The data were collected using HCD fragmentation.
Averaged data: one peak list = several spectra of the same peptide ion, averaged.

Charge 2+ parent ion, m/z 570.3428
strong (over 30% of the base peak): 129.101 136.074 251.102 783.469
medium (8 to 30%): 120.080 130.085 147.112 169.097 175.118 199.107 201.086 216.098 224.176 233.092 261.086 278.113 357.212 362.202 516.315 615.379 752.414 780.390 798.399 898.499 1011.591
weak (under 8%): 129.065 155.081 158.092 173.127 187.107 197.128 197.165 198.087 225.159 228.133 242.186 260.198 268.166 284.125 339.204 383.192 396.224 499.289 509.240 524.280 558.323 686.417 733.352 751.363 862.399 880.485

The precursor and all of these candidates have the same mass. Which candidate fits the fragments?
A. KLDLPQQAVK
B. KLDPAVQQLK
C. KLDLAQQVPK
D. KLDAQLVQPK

KLDPAVQQLK, labeled B. Ion matches (b and y): 6 for A, 12 for B, 6 for C and 6 for D.

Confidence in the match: very high, 99%
Interpreted peaks: 129.101 is y1-H2O, 130.085 is y1-NH3, 147.112 is y1, 224.176 is b2-H2O, 225.159 is b2-NH3, 242.186 is b2, 260.198 is y2, 268.166 is PAV internal, 284.125 is DPA internal, 339.204 is b3-H2O, 357.212 is b3, 383.192 is DPAV internal, 396.224 is PAVQ internal, 499.289 is y4-NH3, 516.315 is y4, 524.280 is PAVQQ internal, 615.379 is y5, 686.417 is y6, 752.414 is b7, 783.469 is y7, 880.485 is b8, 898.499 is y8, 1011.591 is y9